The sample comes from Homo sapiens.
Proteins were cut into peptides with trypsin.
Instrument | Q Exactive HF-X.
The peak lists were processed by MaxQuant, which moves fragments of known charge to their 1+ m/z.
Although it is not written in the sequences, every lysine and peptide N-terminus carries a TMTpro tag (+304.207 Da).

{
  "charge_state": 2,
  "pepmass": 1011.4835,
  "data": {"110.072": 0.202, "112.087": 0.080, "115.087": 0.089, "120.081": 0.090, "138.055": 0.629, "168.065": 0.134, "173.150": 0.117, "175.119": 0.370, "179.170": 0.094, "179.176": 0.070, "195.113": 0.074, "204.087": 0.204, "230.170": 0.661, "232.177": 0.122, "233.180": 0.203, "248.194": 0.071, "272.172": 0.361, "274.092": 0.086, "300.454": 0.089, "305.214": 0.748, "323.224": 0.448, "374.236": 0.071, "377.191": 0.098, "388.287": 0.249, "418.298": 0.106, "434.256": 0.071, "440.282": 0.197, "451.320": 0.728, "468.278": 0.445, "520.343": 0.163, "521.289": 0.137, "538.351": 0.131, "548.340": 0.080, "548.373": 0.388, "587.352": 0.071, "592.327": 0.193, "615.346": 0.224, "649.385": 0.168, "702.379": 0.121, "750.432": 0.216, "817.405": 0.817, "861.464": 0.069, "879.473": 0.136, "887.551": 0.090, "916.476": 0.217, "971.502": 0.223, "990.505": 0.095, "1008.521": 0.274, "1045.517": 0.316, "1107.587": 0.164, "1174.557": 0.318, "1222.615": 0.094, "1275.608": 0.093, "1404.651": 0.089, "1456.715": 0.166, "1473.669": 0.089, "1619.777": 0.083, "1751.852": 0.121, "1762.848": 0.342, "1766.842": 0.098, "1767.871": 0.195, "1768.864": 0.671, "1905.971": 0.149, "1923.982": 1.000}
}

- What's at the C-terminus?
  Lysine, i.e. K.

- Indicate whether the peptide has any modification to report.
  Yep: phosphorylation on S10.

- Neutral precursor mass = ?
  Take the m/z, subtract 1.00728, multiply what remains by 2, and you get 2020.952 Da.

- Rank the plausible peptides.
  YFSDVEETES[+79.9663]K
Probability correct: 98%
Next best: none in contention

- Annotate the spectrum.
  immonium F at 120.08, whole tag at 305.21, a1 at 440.28, y1 at 451.32, b1 at 468.28, y2-H3PO4 at 520.34, a2 at 587.35, b2 at 615.35, y3-H3PO4 at 649.39, b3 at 702.38, y4-H3PO4 at 750.43, b4 at 817.41, y5-H3PO4 at 879.47, b5 at 916.48, y6-H3PO4 at 1008.52, b6 at 1045.52, y7-H3PO4 at 1107.59, b7 at 1174.56, y8-H3PO4 at 1222.62, b8 at 1275.61, b9 at 1404.65, y10-H3PO4 at 1456.72, b10-H3PO4 at 1473.67